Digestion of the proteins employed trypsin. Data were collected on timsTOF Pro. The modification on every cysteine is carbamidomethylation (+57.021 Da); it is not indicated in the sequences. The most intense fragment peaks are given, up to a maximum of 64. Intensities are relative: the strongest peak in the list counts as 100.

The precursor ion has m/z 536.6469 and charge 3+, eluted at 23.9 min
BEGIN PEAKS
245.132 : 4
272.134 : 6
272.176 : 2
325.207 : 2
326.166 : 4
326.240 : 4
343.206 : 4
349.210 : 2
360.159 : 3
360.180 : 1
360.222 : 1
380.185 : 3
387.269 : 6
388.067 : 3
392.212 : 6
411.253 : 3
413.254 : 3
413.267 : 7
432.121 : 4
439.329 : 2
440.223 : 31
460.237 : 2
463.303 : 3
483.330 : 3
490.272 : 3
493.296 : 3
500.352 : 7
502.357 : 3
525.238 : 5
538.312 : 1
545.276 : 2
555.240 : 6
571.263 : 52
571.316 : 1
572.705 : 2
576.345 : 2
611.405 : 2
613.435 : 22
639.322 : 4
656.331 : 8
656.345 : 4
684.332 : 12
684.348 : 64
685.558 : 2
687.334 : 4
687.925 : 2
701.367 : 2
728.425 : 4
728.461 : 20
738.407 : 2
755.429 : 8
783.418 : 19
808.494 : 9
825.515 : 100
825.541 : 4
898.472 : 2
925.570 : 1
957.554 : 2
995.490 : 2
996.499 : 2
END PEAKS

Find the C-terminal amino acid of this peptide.
It is arginine (R).

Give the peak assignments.
387.269 = y3; 500.352 = y4; 613.435 = y5; 728.461 = y6; 825.515 = y7; 413.267 = y7++; 440.223 = b4; 571.263 = b5; 684.348 = b6; 783.418 = b7; 392.212 = b7++; 995.490 = b9; 483.330 = y4-NH3; 808.494 = y7-NH3; 576.345 = y10-NH3++; 245.132 = int(MI); 326.240 = int(LLV); 360.159 = int(DMI); 439.329 = int(LLVL)

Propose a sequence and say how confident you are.
1) ARPDMIVPDLLVLR (confidence 0.99)

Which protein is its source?
phosphoglycolate phosphatase (Amuc_1462, B2UL11), residues 188 to 201.